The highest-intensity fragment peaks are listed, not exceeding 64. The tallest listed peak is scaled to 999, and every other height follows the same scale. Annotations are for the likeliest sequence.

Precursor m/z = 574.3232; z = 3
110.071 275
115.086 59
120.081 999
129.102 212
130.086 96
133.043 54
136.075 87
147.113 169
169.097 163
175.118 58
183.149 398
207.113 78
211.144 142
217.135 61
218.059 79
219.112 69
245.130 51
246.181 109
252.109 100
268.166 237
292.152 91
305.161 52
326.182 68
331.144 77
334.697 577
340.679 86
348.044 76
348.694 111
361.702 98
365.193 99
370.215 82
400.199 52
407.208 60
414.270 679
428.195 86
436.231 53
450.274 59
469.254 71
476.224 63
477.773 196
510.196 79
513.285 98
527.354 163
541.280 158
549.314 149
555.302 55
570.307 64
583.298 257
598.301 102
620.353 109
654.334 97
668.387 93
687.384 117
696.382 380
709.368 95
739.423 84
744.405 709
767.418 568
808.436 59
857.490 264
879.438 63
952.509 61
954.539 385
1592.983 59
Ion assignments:
147.113  y1 +K
246.181  y2 +V
414.270  y4 +PA
527.354  y5 +L
687.384  y6 +C[Carbamidomethyl]
744.405  y7 +G
857.490  y8 +L
954.539  y9 +P
477.773  y9^2
219.112  b2 +FA
469.254  b4 +LH
583.298  b5 +N
292.152  b5^2
696.382  b6 +L
348.694  b6^2
767.418  b7 +A
129.102  y1-H2O
130.086  y1-NH3
555.302  a5
668.387  a6
739.423  a7
169.097  int AP
183.149  int PL-CO
211.144  int PL
218.059  int GC[Carbamidomethyl]
252.109  int HN
268.166  int PLG
331.144  int LGC[Carbamidomethyl]
365.193  int LHN
428.195  int PLGC[Carbamidomethyl]
436.231  int ALHN
541.280  int PLGC[Carbamidomethyl]L
110.071  immonium H
120.081  immonium F
133.043  immonium C(cam)
Candidate sequences:
1. FALHNLAPLGC[Carbamidomethyl]LPAVK: 0.99
Mods: carbamidomethylation on C11
Error: -1.0 ppm
Matched intensity: 74%
Backbone bonds with an ion: 12 of 15

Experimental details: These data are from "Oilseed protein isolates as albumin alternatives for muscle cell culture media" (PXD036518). Experimental condition: organism: Brassica napus; material: rapeseed protein isolate; extract: alkaline extraction, acid precipitation, soluble at pH 7.2, ultrafiltration 3 kDa. Digestion enzyme: trypsin. Instrument: Orbitrap Exploris 480; fragmentation: HCD.